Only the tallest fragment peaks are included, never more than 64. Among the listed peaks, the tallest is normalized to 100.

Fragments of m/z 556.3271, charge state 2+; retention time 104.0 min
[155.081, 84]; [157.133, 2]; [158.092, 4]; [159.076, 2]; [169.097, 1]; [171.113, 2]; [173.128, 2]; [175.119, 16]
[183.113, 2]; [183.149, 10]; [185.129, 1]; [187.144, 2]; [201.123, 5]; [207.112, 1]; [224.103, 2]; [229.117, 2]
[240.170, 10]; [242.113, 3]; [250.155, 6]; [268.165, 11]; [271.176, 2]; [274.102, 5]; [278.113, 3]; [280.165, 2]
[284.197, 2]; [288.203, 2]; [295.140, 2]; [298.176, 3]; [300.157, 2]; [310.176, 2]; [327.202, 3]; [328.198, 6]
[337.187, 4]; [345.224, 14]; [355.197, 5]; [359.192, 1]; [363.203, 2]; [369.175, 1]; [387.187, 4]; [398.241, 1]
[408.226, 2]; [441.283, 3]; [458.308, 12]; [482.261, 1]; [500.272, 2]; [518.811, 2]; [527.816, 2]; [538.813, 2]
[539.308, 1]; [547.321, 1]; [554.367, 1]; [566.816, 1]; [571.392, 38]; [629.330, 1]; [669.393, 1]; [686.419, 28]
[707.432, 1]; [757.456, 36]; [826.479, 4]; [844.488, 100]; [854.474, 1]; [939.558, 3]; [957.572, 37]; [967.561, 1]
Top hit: GPLSADLLGLR, 0.99
Modified residues: none | Formula: C49H86N14O15 | Monoisotopic mass: 1110.6397 Da | Precursor error: -0.1 ppm | Intensity explained: 91% | Bonds covered: 10 of 10 | Organism: Ruegeria pomeroyi | Observed mass: 1110.640 Da
Marked peaks: 155.081 [b2], 158.092 [y1-NH3], 159.076 [internal SA], 171.113 [internal LG], 173.128 [internal LS-CO], 175.119 [y1], 183.113 [internal LS-H2O], 201.123 [internal LS], 229.117 [internal DL], 240.170 [a3], 250.155 [b3-H2O], 268.165 [b3], 271.176 [y2-NH3], 274.102 [internal SAD], 280.165 [internal PLS-H2O], 284.197 [internal LLG], 288.203 [y2], 298.176 [internal PLS], 300.157 [internal ADL], 327.202 [a4], 328.198 [y3-NH3], 337.187 [b4-H2O], 345.224 [y3], 355.197 [b4], 387.187 [internal LSAD], 408.226 [b5-H2O], 441.283 [y4-NH3], 458.308 [y4], 518.811 [y10-H2O²⁺], 527.816 [y10²⁺], 547.321 [precursor-H2O²⁺], 554.367 [y5-NH3], 571.392 [y5], 669.393 [y6-NH3], 686.419 [y6], 757.456 [y7], 826.479 [y8-H2O], 844.488 [y8], 939.558 [y9-H2O], 957.572 [y9]

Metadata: Organisms in this study: Alteromonas macleodii and Ruegeria pomeroyi DSS-3. Conditions of this sample: strain: DSS-3; material: cells; medium: glucose + acetate. The digest was prepared with trypsin. MS used: Orbitrap Fusion.